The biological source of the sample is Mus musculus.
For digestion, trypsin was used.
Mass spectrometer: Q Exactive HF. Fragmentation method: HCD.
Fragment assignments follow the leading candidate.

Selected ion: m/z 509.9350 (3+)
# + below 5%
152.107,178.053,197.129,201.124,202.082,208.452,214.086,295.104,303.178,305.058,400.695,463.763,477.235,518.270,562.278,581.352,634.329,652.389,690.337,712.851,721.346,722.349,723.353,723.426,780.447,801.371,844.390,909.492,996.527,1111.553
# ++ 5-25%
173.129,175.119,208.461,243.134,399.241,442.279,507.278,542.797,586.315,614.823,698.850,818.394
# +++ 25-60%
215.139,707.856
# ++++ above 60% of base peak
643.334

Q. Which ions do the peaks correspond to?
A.
  175.119 y1
  442.279 y4
  399.241 y8^2+
  463.763 y9^2+
  507.278 y10^2+
  542.797 y11^2+
  586.315 y12^2+
  614.823 y13^2+
  643.334 y14^2+
  707.856 y15^2+
  243.134 b2
  581.352 y5-NH3
  652.389 y6-NH3
  723.426 y7-NH3
  780.447 y8-NH3
  909.492 y9-NH3
  996.527 y10-NH3
  634.329 y14-H2O^2+
  698.850 y15-H2O^2+
  215.139 a2
  197.129 internal-PV
  202.082 internal-GGS

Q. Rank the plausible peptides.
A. LEGGSASEGAARPVAR 0.99

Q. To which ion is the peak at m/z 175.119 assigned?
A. m/z 175.119 is identified as y1, representing the last residue (R), charge 1+.

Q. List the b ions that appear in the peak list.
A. b2.